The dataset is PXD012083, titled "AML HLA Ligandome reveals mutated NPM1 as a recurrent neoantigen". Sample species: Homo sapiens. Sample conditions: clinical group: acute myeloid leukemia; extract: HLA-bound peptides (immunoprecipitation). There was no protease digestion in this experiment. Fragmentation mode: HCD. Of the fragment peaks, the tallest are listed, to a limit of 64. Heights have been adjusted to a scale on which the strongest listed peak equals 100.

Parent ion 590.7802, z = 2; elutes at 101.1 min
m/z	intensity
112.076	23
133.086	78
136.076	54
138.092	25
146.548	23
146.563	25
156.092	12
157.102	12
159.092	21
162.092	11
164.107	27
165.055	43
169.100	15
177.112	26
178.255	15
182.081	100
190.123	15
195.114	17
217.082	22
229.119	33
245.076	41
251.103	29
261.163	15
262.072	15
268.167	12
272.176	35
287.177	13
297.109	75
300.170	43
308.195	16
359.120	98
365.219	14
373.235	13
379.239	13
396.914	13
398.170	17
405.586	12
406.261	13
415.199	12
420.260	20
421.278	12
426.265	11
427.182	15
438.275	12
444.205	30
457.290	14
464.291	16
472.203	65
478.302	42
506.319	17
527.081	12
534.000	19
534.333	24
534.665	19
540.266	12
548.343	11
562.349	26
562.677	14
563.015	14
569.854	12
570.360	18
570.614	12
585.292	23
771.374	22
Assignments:
* 182.08 = y1 +Y
* 297.11 = y2 +D
* 245.08 = b2 +DE
* 359.12 = b3 +N
* 472.20 = b4 +I
* 585.29 = b5 +L
* 771.37 = b6 +W
* 217.08 = a2
* 415.20 = internal WLD
* 136.08 = imm. Y
* 159.09 = imm. W
Call: DENILWLDY
Match confidence: almost certain, 99%
Could also be: none
Mods: none; Elemental formula: C55H77N11O18; Theoretical neutral mass: 1179.5448 Da; Precursor mass error: +0.9 ppm; Backbone bonds with an ion: 7 of 8; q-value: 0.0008; Species: Homo sapiens; Order taken from the database: D1-E2